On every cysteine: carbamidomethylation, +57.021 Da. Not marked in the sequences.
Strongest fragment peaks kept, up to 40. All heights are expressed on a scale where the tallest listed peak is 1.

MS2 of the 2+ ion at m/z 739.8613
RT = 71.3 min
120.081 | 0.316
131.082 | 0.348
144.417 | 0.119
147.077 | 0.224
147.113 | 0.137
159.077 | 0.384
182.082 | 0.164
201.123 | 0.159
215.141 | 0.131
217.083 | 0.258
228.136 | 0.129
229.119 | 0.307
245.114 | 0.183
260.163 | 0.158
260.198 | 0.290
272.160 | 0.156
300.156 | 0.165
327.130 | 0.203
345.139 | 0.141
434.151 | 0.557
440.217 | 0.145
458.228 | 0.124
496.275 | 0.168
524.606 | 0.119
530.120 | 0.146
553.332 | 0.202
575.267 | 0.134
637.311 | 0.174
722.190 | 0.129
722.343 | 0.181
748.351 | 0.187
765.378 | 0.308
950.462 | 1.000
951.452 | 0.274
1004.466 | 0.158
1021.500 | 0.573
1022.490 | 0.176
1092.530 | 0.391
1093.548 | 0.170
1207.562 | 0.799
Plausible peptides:
#1 SAIDAAGQQDFDLK, 99%
Modified residues: none; Elemental formula: C63H99N17O24; Matched intensity: 59%; Bonds covered: 8 of 13; Measured neutral mass: 1477.708 Da
Peaks accounted for:
120.081 | 0.316 (immonium F)
131.082 | 0.348 (a2)
144.417 | 0.119 (?)
147.077 | 0.224 (?)
147.113 | 0.137 (y1)
159.077 | 0.384 (b2)
182.082 | 0.164 (?)
201.123 | 0.159 (int(ID-CO))
215.141 | 0.131 (?)
217.083 | 0.258 (?)
228.136 | 0.129 (?)
229.119 | 0.307 (int(ID))
245.114 | 0.183 (?)
260.163 | 0.158 (?)
260.198 | 0.290 (y2)
272.160 | 0.156 (b3)
300.156 | 0.165 (int(AID))
327.130 | 0.203 (?)
345.139 | 0.141 (?)
434.151 | 0.557 (?)
440.217 | 0.145 (b5-H2O)
458.228 | 0.124 (b5)
496.275 | 0.168 (?)
524.606 | 0.119 (?)
530.120 | 0.146 (?)
553.332 | 0.202 (?)
575.267 | 0.134 (?)
637.311 | 0.174 (?)
722.190 | 0.129 (?)
722.343 | 0.181 (?)
748.351 | 0.187 (y6-NH3)
765.378 | 0.308 (y6)
950.462 | 1.000 (y8)
951.452 | 0.274 (?)
1004.466 | 0.158 (y9-NH3)
1021.500 | 0.573 (y9)
1022.490 | 0.176 (?)
1092.530 | 0.391 (y10)
1093.548 | 0.170 (?)
1207.562 | 0.799 (y11)

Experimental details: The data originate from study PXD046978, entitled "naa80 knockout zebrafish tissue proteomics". Organism: Danio rerio. Sample conditions: material: gut; genotype: wild type. Proteolytic enzyme: trypsin. The instrument was Orbitrap Exploris 480, and the fragmentation method was HCD.